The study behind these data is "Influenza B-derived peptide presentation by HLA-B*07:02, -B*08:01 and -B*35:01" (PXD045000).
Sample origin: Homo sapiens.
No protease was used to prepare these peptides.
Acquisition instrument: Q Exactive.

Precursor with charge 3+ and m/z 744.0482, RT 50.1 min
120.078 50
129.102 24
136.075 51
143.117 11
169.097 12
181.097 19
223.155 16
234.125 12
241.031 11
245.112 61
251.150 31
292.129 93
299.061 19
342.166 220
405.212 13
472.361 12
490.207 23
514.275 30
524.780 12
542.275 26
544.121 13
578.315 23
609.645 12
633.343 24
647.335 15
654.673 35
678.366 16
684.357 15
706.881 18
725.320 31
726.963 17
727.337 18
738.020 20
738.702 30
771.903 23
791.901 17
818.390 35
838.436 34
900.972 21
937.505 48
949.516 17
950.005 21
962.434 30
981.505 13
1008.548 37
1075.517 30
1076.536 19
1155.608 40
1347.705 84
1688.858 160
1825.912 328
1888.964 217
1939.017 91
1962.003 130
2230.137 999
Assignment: YQLHFEGSLFAVDRPKPPE (99%)
Molecular formula: C104H152N26O29
Monoisotopic mass: 2229.1219 Da
Mass error: +0.4 ppm
Matched intensity: 48%
Bond coverage: 12 of 18
Protein match: Natural cytotoxicity triggering receptor 1 (NCR1, O76036)
Protein's organism: Homo sapiens
Annotated peaks:
136.08  Imm-Y
223.16  int LH-CO
245.11  y2
251.15  int LH
292.13  b2
342.17  y3
405.21  b3
514.28  a4
542.28  b4
578.32  y10(2+)
678.37  y12(2+)
706.88  y13(2+)
818.39  b6
838.44  y7
937.51  y8
962.43  b8
1008.55  y9
1075.52  b9
1155.61  y10
1688.86  y15
1825.91  y16
1888.96  b16
1939.02  y17